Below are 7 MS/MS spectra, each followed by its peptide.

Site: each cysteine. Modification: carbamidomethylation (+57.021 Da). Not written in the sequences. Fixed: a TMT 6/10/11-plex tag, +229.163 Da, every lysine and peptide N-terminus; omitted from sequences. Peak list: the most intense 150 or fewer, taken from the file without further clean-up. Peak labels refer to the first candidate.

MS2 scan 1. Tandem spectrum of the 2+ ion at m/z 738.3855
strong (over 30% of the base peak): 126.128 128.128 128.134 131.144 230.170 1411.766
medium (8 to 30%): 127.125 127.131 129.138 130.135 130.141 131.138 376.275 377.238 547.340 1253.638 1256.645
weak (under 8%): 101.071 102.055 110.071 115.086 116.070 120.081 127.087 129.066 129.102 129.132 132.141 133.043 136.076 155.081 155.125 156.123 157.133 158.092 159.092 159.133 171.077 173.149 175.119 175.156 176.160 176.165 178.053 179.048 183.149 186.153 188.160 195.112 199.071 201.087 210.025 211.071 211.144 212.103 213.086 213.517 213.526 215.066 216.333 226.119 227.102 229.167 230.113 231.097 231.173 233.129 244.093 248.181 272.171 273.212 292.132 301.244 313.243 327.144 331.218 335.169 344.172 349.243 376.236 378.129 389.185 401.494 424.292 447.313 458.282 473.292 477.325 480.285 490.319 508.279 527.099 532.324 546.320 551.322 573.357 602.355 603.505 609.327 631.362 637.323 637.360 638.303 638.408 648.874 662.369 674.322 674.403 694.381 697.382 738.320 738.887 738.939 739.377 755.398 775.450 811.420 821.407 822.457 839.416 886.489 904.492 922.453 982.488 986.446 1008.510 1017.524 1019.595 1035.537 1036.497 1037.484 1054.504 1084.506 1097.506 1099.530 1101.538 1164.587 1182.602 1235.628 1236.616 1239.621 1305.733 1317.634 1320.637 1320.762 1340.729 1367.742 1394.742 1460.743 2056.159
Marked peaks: y1 +K 376.275 | y2 +N 490.319 | y3 +M(+15.99) 637.360 | y7 1099.530 | b1 +F 377.238 | b2 +M 508.279 | b3 +E 637.323 | b5 +TT 839.416 | b6 +M(+15.99) 986.446 | y2-NH3 473.292 | y3-CH4SO 573.357 | y4-CH4SO 674.403 | y5-CH4SO 775.450 | y6-CH4SO 904.492 | y7-CH4SO 1035.537 | b5-H2O 821.407 | b6-CH4SO 922.453 | b7-CH4SO 1036.497 | a1 349.243 | a2 480.285 | a3 609.327 | a5 811.420 | E immonium 102.055 | F immonium 120.081 | whole tag 230.170 | tag reporter 126.128 | tag reporter 127.125 | tag reporter 127.131 | tag reporter 128.128 | tag reporter 128.134 | tag reporter 129.132 | tag reporter 129.138 | tag reporter 130.135 | tag reporter 130.141 | tag reporter 131.138 | tag reporter 131.144 | tag reporter+i 132.141 | whole tag+i 231.173
Matches:
1. FMETTM(+15.99)NK, very likely
Precursor mass error: -0.1 ppm | Species: Homo sapiens

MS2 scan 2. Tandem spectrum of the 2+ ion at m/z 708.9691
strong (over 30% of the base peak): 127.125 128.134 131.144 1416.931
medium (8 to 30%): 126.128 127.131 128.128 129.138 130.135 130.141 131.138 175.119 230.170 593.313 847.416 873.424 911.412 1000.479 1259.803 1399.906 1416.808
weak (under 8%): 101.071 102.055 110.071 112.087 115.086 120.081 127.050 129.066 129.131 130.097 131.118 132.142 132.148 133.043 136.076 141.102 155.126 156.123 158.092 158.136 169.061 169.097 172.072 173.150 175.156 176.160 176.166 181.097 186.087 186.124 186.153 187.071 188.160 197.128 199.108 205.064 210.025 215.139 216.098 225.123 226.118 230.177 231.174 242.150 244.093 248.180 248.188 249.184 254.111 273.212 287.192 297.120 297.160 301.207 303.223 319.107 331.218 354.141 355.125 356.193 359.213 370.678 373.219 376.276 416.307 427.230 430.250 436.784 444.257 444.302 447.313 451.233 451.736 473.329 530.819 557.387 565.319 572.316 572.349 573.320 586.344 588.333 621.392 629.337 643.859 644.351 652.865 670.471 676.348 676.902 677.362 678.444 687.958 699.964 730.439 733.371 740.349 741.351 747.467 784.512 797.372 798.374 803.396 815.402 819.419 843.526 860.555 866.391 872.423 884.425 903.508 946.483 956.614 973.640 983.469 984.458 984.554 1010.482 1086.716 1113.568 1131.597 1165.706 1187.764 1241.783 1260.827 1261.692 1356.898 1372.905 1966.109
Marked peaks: y1 +R 175.119 | y4 +NTK 747.467 | y5 +L 860.555 | y6 +L 973.640 | y7 +I 1086.716 | b1 +T 331.218 | b2 +I 444.302 | b3 +L 557.387 | b4 +L 670.471 | b5 +N 784.512 | y1-NH3 158.092 | y4-NH3 730.439 | y5-NH3 843.526 | y6-NH3 956.614 | a1 303.223 | a2 416.307 | parent-H2O²⁺ 699.964 | parent 1416.931 | R-NH3 immonium 112.087 | whole tag 230.170 | tag reporter 126.128 | tag reporter 127.125 | tag reporter 127.131 | tag reporter 128.128 | tag reporter 128.134 | tag reporter 129.131 | tag reporter 129.138 | tag reporter 130.135 | tag reporter 130.141 | tag reporter 131.138 | tag reporter 131.144 | tag reporter+i 132.142 | tag reporter+i 132.148 | whole tag+i 231.174
Matches:
1. TILLNTKR, very likely
Precursor mass error: +0.5 ppm | Species: Homo sapiens

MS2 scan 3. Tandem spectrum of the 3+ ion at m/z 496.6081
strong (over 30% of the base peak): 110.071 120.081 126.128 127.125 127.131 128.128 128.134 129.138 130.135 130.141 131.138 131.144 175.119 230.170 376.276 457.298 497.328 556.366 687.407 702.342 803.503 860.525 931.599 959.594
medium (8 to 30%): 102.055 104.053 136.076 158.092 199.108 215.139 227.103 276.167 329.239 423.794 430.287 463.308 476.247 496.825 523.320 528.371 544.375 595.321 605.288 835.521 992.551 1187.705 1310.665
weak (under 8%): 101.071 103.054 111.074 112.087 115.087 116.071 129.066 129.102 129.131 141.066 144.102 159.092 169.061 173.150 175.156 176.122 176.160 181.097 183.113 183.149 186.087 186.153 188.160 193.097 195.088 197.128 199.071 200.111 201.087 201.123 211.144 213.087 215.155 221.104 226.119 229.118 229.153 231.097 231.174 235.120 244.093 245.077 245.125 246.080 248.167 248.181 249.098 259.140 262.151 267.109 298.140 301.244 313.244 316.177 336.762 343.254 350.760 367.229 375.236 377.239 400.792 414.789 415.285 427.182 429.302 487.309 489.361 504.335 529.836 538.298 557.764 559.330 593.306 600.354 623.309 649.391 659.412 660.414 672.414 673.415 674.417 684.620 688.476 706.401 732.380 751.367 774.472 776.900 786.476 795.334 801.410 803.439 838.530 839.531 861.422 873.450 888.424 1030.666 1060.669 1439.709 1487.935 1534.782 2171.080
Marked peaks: y1 +R 175.119 | y2 +T 276.167 | y4 +AE 476.247 | y5 +E 605.288 | y6 +P 702.342 | y7 +V 801.410 | b1 +V 329.239 | b2 +Q 457.298 | b3 +V 556.366 | b4 +M 687.407 | b5 +V 786.476 | y1-NH3 158.092 | y2-NH3 259.140 | a1 301.244 | a2 429.302 | a3 528.371 | a4 659.412 | int. PEA 298.140 | int. PEAE 427.182 | Q immonium 101.071 | E immonium 102.055 | M immonium 104.053 | R-NH3 immonium 112.087 | whole tag 230.170 | tag reporter 126.128 | tag reporter 127.125 | tag reporter 127.131 | tag reporter 128.128 | tag reporter 128.134 | tag reporter 129.131 | tag reporter 129.138 | tag reporter 130.135 | tag reporter 130.141 | tag reporter 131.138 | tag reporter 131.144 | y1+i 176.122 | whole tag+i 231.174
Matches:
1. VQVMVPEAETR, near certain
Precursor mass error: +0.5 ppm

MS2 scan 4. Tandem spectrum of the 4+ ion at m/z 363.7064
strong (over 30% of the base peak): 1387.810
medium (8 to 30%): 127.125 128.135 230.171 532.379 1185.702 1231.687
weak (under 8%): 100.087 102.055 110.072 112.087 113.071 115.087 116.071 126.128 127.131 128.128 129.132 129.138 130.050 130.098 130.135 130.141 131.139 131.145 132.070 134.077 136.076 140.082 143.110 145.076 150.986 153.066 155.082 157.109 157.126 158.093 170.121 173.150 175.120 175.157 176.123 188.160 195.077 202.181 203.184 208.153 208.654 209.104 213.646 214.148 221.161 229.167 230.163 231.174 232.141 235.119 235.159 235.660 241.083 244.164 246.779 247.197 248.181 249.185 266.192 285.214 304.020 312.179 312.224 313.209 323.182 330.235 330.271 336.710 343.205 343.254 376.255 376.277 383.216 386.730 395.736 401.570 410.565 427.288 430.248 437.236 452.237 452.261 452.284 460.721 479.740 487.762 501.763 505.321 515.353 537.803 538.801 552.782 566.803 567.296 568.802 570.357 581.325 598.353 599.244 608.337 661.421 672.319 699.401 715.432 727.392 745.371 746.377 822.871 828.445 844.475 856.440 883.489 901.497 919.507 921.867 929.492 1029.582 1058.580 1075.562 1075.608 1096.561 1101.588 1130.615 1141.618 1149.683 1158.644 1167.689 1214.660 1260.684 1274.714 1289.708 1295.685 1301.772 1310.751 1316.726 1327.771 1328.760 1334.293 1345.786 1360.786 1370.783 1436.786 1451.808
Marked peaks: y1 +R 175.120 | y2 +K 532.379 | y3 +E 661.421 | y4²⁺ +E 395.736 | y5 +E 919.507 | y6 +R 1075.608 | b5²⁺ 460.721 | y1-H2O 157.109 | y1-NH3 158.093 | y2-NH3 515.353 | y4-H2O²⁺ 386.730 | y5-H2O 901.497 | y6-NH3 1058.580 | b3-CH4SO 598.353 | b4-CH4SO 727.392 | b5-CH4SO 856.440 | parent 1451.808 | E immonium 102.055 | R-NH3 immonium 112.087 | whole tag 230.171 | tag reporter 126.128 | tag reporter 127.125 | tag reporter 127.131 | tag reporter 128.128 | tag reporter 128.135 | tag reporter 129.132 | tag reporter 129.138 | tag reporter 130.135 | tag reporter 130.141 | tag reporter 131.139 | tag reporter 131.145 | y1+i 176.123 | whole tag+i 231.174
Matches:
1. M(+15.99)REEEKR, near certain
Precursor mass error: -0.2 ppm | Species: Homo sapiens

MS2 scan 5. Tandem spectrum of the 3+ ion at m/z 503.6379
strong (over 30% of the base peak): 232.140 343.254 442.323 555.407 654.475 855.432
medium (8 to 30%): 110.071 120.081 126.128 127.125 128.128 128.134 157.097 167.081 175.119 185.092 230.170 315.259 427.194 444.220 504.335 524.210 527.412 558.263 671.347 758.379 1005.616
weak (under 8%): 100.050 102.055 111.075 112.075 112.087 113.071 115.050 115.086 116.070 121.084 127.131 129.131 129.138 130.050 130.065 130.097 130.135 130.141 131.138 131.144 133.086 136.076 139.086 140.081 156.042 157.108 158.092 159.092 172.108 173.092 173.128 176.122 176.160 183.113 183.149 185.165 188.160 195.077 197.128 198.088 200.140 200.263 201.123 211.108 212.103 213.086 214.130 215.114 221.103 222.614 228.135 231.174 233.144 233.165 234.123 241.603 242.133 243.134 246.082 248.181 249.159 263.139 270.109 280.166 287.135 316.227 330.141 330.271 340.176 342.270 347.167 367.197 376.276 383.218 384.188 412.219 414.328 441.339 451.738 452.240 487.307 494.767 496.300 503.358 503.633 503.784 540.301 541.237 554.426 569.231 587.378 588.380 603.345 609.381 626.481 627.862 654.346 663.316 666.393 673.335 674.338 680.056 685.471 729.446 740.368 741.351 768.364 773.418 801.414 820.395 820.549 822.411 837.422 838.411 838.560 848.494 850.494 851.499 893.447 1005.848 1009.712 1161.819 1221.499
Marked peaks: y1 +R 175.119 | y2 +G 232.140 | y3 +D 347.167 | y4 +P 444.220 | y4²⁺ 222.614 | y5 +N 558.263 | y6 +L 671.347 | y7 +S 758.379 | y8 +P 855.432 | b1 +I 343.254 | b2 +V 442.323 | b3 +I 555.407 | b4 +V 654.475 | b6 +PS 838.560 | y1-H2O 157.108 | y1-NH3 158.092 | y2-H2O 214.130 | y2-NH3 215.114 | y3-NH3 330.141 | y4-NH3 427.194 | y5-NH3 541.237 | y7-H2O 740.368 | y7-NH3 741.351 | y8-H2O 837.422 | y8-NH3 838.411 | b6-H2O 820.549 | a1 315.259 | a2 414.328 | a3 527.412 | a4 626.481 | int. PS-CO 157.097 | int. PS-H2O 167.081 | int. SL-CO 173.128 | int. SL-H2O 183.113 | int. PS 185.092 | int. VP 197.128 | int. LN-CO 200.140 | int. SL 201.123 | int. NP 212.103 | int. PD 213.086 | int. LN 228.135 | int. PDG 270.109 | int. PSLN 412.219 | R-NH3 immonium 112.087 | whole tag 230.170 | tag reporter 126.128 | tag reporter 127.125 | tag reporter 127.131 | tag reporter 128.128 | tag reporter 128.134 | tag reporter 129.131 | tag reporter 129.138 | tag reporter 130.135 | tag reporter 130.141 | tag reporter 131.138 | tag reporter 131.144 | y1+i 176.122 | whole tag+i 231.174 | y2+i 233.144
Matches:
1. IVIVPSLNPDGR, near certain
Precursor mass error: -0.4 ppm | Species: Homo sapiens

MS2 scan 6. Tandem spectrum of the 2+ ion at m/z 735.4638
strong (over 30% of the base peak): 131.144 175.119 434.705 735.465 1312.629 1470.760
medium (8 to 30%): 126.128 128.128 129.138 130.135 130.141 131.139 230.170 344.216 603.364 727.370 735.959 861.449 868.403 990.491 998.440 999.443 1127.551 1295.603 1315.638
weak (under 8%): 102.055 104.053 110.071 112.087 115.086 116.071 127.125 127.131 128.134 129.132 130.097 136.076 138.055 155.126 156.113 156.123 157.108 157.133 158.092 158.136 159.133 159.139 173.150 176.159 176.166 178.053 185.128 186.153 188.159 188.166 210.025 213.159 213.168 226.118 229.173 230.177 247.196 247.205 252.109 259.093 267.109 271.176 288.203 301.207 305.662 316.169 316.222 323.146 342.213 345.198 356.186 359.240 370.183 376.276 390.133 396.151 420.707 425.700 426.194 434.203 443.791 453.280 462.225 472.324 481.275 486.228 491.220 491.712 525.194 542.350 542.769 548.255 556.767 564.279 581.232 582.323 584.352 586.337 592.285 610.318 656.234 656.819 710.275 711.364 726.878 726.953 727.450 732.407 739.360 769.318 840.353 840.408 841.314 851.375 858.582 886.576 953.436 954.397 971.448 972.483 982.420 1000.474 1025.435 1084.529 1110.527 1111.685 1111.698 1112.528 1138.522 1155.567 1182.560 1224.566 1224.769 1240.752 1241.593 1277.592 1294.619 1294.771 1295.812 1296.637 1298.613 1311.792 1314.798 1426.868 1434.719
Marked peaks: y1 +R 175.119 | y3 +IA 359.240 | y5 +PQ 584.352 | b4 886.576 | b4²⁺ 443.791 | b6 +PQ 1111.685 | b7 +I 1224.769 | b8 +A 1295.812 | y1-H2O 157.108 | y1-NH3 158.092 | y3-NH3 342.213 | a4 858.582 | parent-NH3²⁺ 726.953 | parent²⁺ 735.465 | E immonium 102.055 | R-NH3 immonium 112.087 | whole tag 230.170 | tag reporter 126.128 | tag reporter 127.125 | tag reporter 127.131 | tag reporter 128.128 | tag reporter 128.134 | tag reporter 129.132 | tag reporter 129.138 | tag reporter 130.135 | tag reporter 130.141 | tag reporter 131.139 | tag reporter 131.144 | parent-NH3²⁺+i 727.450
Matches:
1. EKGLPQIAR, very likely
Precursor mass error: -0.1 ppm | Species: Homo sapiens

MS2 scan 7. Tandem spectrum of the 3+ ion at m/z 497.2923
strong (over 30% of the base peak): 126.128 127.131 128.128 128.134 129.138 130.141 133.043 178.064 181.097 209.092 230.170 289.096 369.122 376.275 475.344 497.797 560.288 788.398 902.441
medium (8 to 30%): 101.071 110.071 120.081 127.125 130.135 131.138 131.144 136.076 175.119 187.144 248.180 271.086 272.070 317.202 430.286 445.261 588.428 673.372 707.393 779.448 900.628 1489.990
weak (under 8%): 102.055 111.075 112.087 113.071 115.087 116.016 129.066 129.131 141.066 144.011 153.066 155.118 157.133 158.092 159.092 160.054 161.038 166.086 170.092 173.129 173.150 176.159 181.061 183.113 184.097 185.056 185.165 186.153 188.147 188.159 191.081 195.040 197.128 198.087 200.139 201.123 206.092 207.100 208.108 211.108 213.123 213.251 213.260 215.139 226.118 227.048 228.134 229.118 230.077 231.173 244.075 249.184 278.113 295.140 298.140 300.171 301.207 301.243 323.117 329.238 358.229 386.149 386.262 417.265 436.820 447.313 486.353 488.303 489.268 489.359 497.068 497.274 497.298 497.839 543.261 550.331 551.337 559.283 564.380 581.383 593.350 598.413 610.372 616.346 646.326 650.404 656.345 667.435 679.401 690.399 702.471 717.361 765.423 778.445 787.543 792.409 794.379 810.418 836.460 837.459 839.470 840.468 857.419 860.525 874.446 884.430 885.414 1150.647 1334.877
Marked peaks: y1 +K 376.275 | y2 +V 475.344 | y3 +I 588.428 | y4 +N 702.471 | b1 +S 317.202 | b2 +Q 445.261 | b3 +D 560.288 | b4 +L 673.372 | b5 +D 788.398 | b6 +N 902.441 | b3-NH3 543.261 | b4-NH3 656.345 | b6-H2O 884.430 | b6-NH3 885.414 | a2 417.265 | a6 874.446 | Q immonium 101.071 | whole tag 230.170 | tag reporter 126.128 | tag reporter 127.125 | tag reporter 127.131 | tag reporter 128.128 | tag reporter 128.134 | tag reporter 129.131 | tag reporter 129.138 | tag reporter 130.135 | tag reporter 130.141 | tag reporter 131.138 | tag reporter 131.144 | whole tag+i 231.173
Matches:
1. SQDLDNIVK, near certain
Precursor mass error: -0.2 ppm | Species: Homo sapiens

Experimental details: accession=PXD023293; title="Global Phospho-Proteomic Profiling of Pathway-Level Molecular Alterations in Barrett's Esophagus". Material from Homo sapiens was analysed. The digestion used trypsin. The spectra were recorded on Q Exactive HF-X. Multiply charged fragments may be listed at their singly charged m/z, since the data were charge-deconvoluted.